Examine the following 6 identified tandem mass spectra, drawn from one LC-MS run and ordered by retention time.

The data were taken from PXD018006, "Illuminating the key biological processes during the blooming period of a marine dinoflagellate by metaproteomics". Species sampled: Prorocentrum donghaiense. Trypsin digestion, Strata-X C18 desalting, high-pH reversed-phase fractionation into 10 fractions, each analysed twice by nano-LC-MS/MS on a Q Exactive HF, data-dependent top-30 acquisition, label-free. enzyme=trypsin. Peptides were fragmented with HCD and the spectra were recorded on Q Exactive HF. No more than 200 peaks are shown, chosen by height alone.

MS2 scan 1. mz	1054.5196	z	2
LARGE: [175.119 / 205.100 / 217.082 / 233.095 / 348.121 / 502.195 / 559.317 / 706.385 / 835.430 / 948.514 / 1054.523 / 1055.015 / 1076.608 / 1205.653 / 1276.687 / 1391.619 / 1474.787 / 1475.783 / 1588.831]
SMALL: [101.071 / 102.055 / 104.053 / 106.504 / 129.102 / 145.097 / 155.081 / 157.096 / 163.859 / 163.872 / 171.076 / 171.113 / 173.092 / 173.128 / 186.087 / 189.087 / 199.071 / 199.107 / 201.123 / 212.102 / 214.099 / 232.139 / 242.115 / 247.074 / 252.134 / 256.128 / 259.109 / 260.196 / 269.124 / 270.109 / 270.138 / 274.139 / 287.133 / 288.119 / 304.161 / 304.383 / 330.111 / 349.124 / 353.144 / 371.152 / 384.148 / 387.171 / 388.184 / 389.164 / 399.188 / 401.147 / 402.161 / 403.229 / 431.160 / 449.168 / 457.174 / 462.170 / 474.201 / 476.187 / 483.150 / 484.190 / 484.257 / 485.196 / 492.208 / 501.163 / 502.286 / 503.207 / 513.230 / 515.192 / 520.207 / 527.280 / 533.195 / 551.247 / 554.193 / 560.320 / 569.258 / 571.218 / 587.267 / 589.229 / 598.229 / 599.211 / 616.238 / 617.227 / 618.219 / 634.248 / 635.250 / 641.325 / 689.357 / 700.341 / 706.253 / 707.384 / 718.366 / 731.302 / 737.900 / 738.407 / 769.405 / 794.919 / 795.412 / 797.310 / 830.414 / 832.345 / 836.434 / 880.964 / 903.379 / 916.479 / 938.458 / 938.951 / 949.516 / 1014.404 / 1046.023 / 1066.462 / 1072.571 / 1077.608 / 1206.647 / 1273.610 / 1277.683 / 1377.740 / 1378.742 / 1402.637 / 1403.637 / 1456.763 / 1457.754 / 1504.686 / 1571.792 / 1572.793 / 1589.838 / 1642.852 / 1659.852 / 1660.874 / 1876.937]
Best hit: TMDTANPTAEKLEFGVVER - 99%
Labelled peaks:
102.055  imm E
104.053  imm M
129.102  int. GV-28
145.097  int. TA-28
155.081  int. TA-18
157.096  int. GV
171.113  int. PT-28
173.092  int. TA
175.119  y1
186.087  int. AN
189.087  int. DT-28
199.071  int. DT-18
199.107  int. PT
205.100  a2
212.102  int. NP
217.082  int. DT
233.095  b2
247.074  int. MD
270.109  int. DTA-18
287.133  y2-17
288.119  int. DTA
304.161  y2
330.111  b3-18
348.121  b3
349.124  b3 M+1
399.188  int. PTAE
402.161  int. DTAN
403.229  y3
431.160  b4-18
449.168  b4
492.208  a5
502.195  b5-18
520.207  b5
527.280  int. PTAEK
559.317  y5
560.320  y5 M+1
616.238  b6-18
617.227  b6-17
634.248  b6
635.250  b6 M+1
689.357  y6-17
706.385  y6
707.384  y6 M+1
731.302  b7
737.900  y13^2
738.407  y13^2 M+1
794.919  y14^2
832.345  b8
835.430  y7
836.434  y7 M+1
880.964  y16^2
903.379  b9
948.514  y8
949.516  y8 M+1
1054.523  parent^2
1076.608  y9
1077.608  y9 M+1
1205.653  y10
1206.647  y10 M+1
1273.610  b12
1276.687  y11
1277.683  y11 M+1
1377.740  y12
1378.742  y12 M+1
1402.637  b13
1403.637  b13 M+1
1456.763  y13-18
1457.754  y13-18 M+1
1474.787  y13
1475.783  y13 M+1
1571.792  y14-17
1572.793  y14-17 M+1
1588.831  y14
1589.838  y14 M+1
1642.852  y15-17
1659.852  y15

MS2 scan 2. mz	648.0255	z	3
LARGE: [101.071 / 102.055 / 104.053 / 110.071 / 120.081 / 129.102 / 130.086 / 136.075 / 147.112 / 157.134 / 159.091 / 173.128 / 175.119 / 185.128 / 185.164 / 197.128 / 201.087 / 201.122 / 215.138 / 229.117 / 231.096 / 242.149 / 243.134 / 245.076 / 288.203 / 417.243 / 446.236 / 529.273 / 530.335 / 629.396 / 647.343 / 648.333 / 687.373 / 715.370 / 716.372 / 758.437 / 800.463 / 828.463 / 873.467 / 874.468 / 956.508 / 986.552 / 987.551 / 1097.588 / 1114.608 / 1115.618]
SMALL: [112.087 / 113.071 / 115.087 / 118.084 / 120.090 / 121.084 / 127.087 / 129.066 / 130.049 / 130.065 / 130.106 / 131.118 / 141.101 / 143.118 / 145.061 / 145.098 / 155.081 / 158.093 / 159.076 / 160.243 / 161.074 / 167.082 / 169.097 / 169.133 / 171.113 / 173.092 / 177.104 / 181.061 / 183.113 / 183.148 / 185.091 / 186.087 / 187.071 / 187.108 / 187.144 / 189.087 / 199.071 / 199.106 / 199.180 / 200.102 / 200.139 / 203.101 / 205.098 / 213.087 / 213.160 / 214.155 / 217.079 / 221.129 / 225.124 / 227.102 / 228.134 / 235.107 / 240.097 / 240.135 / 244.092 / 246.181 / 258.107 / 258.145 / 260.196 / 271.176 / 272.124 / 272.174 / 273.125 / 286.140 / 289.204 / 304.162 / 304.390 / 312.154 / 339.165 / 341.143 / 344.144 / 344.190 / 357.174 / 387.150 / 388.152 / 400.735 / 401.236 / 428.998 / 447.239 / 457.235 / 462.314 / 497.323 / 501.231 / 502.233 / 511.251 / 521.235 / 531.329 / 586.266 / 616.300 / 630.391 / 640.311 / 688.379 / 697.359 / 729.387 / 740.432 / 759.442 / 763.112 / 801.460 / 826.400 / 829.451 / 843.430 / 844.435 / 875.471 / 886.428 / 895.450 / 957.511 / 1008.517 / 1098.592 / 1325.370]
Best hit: RKEDSVIQLEDVIEIR - 85%; alternatively RKEDSVIQLDEVIEIR - 10%
Labelled peaks for the leading candidate:
101.071  imm Q
102.055  imm E
112.087  imm R-17
158.093  y1-17
175.119  y1
271.176  y2-17
288.203  y2
289.204  y2 M+1
344.144  int. EDV
417.243  y3
529.273  b4
530.335  y4
616.300  b5
629.396  y5
687.373  a6
688.379  a6 M+1
697.359  b6-18
715.370  b6
716.372  b6 M+1
800.463  a7
801.460  a7 M+1
828.463  b7
873.467  y7
874.468  y7 M+1
875.471  y7 M+2
956.508  b8
957.511  b8 M+1
986.552  y8
987.551  y8 M+1
1097.588  y9-17
1098.592  y9-17 M+1
1114.608  y9
1115.618  y9 M+1

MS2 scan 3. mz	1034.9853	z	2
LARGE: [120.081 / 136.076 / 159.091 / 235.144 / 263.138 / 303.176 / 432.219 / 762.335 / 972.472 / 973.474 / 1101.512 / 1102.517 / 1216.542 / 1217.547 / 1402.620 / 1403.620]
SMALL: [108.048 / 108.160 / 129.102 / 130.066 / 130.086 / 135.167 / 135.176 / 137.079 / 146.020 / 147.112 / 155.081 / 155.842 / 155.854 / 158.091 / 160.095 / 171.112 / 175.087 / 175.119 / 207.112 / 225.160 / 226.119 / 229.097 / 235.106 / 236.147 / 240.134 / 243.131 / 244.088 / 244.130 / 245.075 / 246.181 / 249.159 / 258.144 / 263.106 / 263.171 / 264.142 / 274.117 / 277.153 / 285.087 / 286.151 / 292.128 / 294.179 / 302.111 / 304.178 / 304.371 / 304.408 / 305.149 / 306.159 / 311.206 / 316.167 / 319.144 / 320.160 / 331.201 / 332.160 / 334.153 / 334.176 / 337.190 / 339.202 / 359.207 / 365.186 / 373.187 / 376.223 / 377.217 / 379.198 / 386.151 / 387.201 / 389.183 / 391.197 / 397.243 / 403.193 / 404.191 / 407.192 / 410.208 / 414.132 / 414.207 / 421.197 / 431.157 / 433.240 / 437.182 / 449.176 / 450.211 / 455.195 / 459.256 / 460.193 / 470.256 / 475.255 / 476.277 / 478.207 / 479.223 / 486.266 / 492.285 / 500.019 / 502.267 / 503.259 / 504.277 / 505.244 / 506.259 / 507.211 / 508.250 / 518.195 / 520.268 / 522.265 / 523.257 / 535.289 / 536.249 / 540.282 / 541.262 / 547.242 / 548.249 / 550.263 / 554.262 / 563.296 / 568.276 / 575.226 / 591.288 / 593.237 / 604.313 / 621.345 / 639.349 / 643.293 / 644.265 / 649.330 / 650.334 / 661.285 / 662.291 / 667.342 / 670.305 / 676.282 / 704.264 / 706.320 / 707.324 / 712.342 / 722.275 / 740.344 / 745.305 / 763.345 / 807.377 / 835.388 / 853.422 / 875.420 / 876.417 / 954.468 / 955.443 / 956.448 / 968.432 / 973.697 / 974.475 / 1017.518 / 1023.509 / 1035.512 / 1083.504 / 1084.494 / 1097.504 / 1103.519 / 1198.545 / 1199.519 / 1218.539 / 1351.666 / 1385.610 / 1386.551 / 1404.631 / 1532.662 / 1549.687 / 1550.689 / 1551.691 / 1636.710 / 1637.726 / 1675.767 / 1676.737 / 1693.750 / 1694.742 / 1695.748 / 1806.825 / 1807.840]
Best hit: VYIGSFWDEPLTNDEQR - 99%
Labelled peaks:
120.081  imm F
136.076  imm Y
137.079  imm Y M+1
158.091  y1-17
159.091  imm W
160.095  imm W M+1
171.112  int. IG
175.119  y1
207.112  int. SF-28
235.106  int. SF
235.144  a2
236.147  a2 M+1
240.134  int. IGS-18
245.075  int. DE
249.159  int. YI-28
258.144  int. IGS
263.138  b2
264.142  b2 M+1
274.117  int. WD-28
277.153  int. YI
286.151  y2-17
292.128  int. GSF
302.111  int. WD
303.176  y2
304.178  y2 M+1
306.159  int. FW-28
334.153  int. FW
334.176  int. YIG
376.223  b3
414.207  y3-18
431.157  int. WDE
432.219  y3
433.240  b4
478.207  int. GSFW
502.267  b5-18
541.262  int. PLTND
547.242  y4
548.249  y4 M+1
639.349  a6
644.265  y5-17
649.330  b6-18
650.334  b6-18 M+1
661.285  y5
662.291  y5 M+1
667.342  b6
670.305  int. PLTNDE
745.305  y6-17
762.335  y6
763.345  y6 M+1
853.422  b7
875.420  y7
876.417  y7 M+1
954.468  y8-18
955.443  y8-17
956.448  y8-17 M+1
972.472  y8
973.474  y8 M+1
974.475  y8 M+2
1083.504  y9-18
1084.494  y9-17
1101.512  y9
1102.517  y9 M+1
1103.519  y9 M+2
1199.519  y10-17
1216.542  y10
1217.547  y10 M+1
1402.620  y11
1403.620  y11 M+1
1404.631  y11 M+2
1532.662  y12-17
1549.687  y12
1550.689  y12 M+1
1551.691  y12 M+2
1636.710  y13
1637.726  y13 M+1
1693.750  y14
1694.742  y14 M+1
1695.748  y14 M+2
1806.825  y15
1807.840  y15 M+1

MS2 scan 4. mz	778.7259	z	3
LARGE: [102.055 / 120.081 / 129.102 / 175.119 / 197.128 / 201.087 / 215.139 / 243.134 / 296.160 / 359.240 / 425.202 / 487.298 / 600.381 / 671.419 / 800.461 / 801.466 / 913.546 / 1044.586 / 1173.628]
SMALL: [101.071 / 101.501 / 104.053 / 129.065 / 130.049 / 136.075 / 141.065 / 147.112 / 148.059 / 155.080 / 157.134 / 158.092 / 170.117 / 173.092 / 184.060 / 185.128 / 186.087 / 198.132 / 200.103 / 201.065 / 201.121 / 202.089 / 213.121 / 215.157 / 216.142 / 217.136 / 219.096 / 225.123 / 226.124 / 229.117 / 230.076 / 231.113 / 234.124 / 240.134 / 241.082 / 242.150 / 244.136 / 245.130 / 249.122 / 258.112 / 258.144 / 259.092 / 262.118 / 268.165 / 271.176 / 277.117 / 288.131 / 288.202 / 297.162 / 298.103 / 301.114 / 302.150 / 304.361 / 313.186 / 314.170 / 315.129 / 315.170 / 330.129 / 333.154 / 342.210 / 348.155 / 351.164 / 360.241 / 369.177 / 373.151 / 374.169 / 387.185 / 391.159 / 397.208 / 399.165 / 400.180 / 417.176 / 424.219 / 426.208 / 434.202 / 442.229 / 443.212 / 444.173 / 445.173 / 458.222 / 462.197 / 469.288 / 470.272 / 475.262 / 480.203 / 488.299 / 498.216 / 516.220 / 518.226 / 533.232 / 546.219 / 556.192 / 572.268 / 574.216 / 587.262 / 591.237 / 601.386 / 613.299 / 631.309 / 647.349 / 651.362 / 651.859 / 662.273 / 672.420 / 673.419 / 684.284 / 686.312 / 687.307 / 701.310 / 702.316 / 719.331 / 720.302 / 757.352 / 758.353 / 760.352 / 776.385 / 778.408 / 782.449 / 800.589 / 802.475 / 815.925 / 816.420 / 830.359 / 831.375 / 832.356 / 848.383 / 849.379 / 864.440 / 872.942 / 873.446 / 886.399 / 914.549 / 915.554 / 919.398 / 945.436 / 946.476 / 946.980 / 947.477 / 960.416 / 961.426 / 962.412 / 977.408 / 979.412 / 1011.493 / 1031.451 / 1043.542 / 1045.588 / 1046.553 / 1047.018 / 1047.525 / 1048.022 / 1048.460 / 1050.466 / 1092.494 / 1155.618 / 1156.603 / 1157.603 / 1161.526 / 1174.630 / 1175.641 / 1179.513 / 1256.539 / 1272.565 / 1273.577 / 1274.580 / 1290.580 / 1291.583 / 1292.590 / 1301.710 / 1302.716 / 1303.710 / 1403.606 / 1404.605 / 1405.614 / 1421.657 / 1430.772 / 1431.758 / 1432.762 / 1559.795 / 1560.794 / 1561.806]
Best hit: ELAEFNAEEKEMLEAIQALR - 99%
Labelled peaks:
101.071  imm Q
102.055  a1
104.053  imm M
120.081  imm F
157.134  int. LA-28
158.092  y1-17
173.092  int. AE-28
175.119  y1
185.128  int. LA
186.087  int. NA
200.103  int. QA
201.087  int. AE
202.089  int. AE M+1
215.139  a2
216.142  a2 M+1
217.136  int. ML-28
225.123  b2-18
226.124  b2-18 M+1
234.124  int. FN-28
240.134  int. EK-18
241.082  int. EE-18
242.150  int. IQ
243.134  b2
244.136  b2 M+1
245.130  int. ML
249.122  int. EF-28
258.144  int. EK
259.092  int. EE
262.118  int. FN
271.176  y2-17
277.117  int. EF
288.202  y2
296.160  b3-18
297.162  b3-18 M+1
313.186  int. AIQ
314.170  b3
315.129  int. NAE
330.129  int. AEE
333.154  int. FNA
342.210  y3-17
348.155  int. AEF
359.240  y3
360.241  y3 M+1
369.177  int. EEK-18
373.151  int. EFN-18
387.185  int. EEK
391.159  int. EFN
425.202  b4-18
426.208  b4-18 M+1
442.229  int. EAIQ
443.212  b4
444.173  int. NAEE
445.173  int. NAEE M+1
458.222  int. AEEK
462.197  int. AEFN
469.288  y4-18
470.272  y4-17
487.298  y4
488.299  y4 M+1
518.226  int. EKEM
572.268  b5-18
600.381  y5
601.386  y5 M+1
651.362  y11^2
651.859  y11^2 M+1
671.419  y6
672.420  y6 M+1
673.419  y6 M+2
686.312  b6-18
757.352  b7-18
758.353  b7-18 M+1
782.449  y7-18
800.461  y7
801.466  y7 M+1
802.475  y7 M+2
815.925  y14^2
816.420  y14^2 M+1
864.440  y15-17^2
872.942  y15^2
873.446  y15^2 M+1
886.399  b8-18
913.546  y8
914.549  y8 M+1
915.554  y8 M+2
946.476  y16^2
946.980  y16^2 M+1
947.477  y16^2 M+2
1044.586  y9
1045.588  y9 M+1
1155.618  y10-18
1156.603  y10-17
1157.603  y10-17 M+1
1173.628  y10
1174.630  y10 M+1
1175.641  y10 M+2
1272.565  b11-18
1273.577  b11-18 M+1
1274.580  b11-18 M+2
1290.580  b11
1291.583  b11 M+1
1292.590  b11 M+2
1301.710  y11
1302.716  y11 M+1
1303.710  y11 M+2
1403.606  b12-18
1404.605  b12-18 M+1
1405.614  b12-18 M+2
1430.772  y12
1559.795  y13
1560.794  y13 M+1
1561.806  y13 M+2

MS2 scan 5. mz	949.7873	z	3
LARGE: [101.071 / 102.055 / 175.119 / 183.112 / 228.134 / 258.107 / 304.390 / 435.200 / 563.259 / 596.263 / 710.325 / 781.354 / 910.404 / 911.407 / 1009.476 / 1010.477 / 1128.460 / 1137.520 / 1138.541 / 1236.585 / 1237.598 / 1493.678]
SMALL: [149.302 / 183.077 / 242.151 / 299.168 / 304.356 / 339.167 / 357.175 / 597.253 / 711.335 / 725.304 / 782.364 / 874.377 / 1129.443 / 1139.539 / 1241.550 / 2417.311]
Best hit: EAEGNIEEAANLLQEVQVEAFGAMER - 90%
Labelled peaks:
101.071  imm Q
102.055  a1
175.119  y1
183.077  b2-18
228.134  int. NI
258.107  int. QE
299.168  int. ANL
357.175  int. NIE
435.200  y3
563.259  y5
596.263  b6-18
597.253  b6-17
710.325  y6
725.304  b7-18
781.354  y7
782.364  y7 M+1
910.404  y8
911.407  y8 M+1
1009.476  y9
1010.477  y9 M+1
1128.460  b11
1137.520  y10
1236.585  y11
1237.598  y11 M+1
1241.550  b12
1493.678  y13

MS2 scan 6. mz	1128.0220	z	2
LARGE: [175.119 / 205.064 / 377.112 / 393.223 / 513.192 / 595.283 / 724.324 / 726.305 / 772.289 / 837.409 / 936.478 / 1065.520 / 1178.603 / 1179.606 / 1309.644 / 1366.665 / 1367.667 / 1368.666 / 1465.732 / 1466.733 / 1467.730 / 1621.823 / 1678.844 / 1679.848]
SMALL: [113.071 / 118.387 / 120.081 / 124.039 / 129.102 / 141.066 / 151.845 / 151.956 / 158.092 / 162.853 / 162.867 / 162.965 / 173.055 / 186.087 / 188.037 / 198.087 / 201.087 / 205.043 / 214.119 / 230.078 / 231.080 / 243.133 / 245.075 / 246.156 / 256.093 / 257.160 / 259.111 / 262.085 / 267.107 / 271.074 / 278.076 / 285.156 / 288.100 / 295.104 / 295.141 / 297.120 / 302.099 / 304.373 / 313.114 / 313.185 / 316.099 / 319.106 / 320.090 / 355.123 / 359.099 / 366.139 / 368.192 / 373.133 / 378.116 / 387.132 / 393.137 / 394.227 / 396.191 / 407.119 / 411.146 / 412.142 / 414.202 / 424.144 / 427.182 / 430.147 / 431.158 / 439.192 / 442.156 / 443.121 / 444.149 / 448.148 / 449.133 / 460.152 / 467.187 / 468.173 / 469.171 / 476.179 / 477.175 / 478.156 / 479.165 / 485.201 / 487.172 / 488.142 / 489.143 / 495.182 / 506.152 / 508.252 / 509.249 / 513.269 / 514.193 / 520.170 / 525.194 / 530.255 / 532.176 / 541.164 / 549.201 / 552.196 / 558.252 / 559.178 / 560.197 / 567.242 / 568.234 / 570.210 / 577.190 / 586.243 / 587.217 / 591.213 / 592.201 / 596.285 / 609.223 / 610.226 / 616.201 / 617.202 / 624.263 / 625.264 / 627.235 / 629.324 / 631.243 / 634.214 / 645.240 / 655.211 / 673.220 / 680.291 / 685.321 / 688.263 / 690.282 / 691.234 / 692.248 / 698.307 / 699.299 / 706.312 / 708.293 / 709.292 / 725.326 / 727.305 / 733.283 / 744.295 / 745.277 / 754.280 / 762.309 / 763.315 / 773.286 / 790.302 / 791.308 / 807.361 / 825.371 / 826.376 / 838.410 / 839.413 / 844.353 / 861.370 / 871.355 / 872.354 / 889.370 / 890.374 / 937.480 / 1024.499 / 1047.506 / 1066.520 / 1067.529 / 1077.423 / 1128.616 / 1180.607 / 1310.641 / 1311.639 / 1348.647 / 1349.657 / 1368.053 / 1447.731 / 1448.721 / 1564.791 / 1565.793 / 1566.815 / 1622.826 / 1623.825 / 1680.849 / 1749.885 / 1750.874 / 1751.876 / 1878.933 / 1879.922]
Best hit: GM[+15.9949]GDEAGGVVGMLEVIESDFAR - 99%
Labelled peaks:
120.081  imm F
141.066  b2-64
158.092  y1-17
173.055  int. GD
175.119  y1
186.087  int. AGG
198.087  b3-64
201.087  int. EA
205.064  b2
214.119  int. GGV
243.133  int. LE
245.075  int. DE
246.156  y2
262.085  b3
285.156  int. AGGV
302.099  int. GDE
313.114  b4-64
313.185  int. GGVV
320.090  int. M[+15.9949]GD
359.099  b4-18
373.133  int. GDEA
377.112  b4
378.116  b4 M+1
393.223  y3
394.227  y3 M+1
442.156  b5-64
449.133  int. M[+15.9949]GDE
478.156  a5
488.142  b5-18
489.143  b5-18 M+1
506.152  b5
508.252  y4
513.192  b6-64
514.193  b6-64 M+1
559.178  b6-18
570.210  b7-64
577.190  b6
595.283  y5
596.285  y5 M+1
616.201  b7-18
617.202  b7-18 M+1
627.235  b8-64
634.214  b7
673.220  b8-18
691.234  b8
706.312  y6-18
724.324  y6
725.326  y6 M+1
726.305  b9-64
727.305  b9-64 M+1
762.309  a9
763.315  a9 M+1
772.289  b9-18
773.286  b9-18 M+1
790.302  b9
791.308  b9 M+1
825.371  b10-64
826.376  b10-64 M+1
837.409  y7
838.410  y7 M+1
839.413  y7 M+2
861.370  a10
871.355  b10-18
872.354  b10-18 M+1
889.370  b10
890.374  b10 M+1
936.478  y8
937.480  y8 M+1
1047.506  y9-18
1065.520  y9
1066.520  y9 M+1
1067.529  y9 M+2
1077.423  b12
1178.603  y10
1179.606  y10 M+1
1180.607  y10 M+2
1309.644  y11
1310.641  y11 M+1
1311.639  y11 M+2
1348.647  y12-18
1349.657  y12-18 M+1
1366.665  y12
1367.667  y12 M+1
1368.666  y12 M+2
1447.731  y13-18
1465.732  y13
1466.733  y13 M+1
1467.730  y13 M+2
1564.791  y14
1565.793  y14 M+1
1621.823  y15
1622.826  y15 M+1
1623.825  y15 M+2
1678.844  y16
1679.848  y16 M+1
1680.849  y16 M+2
1749.885  y17
1878.933  y18
1879.922  y18 M+1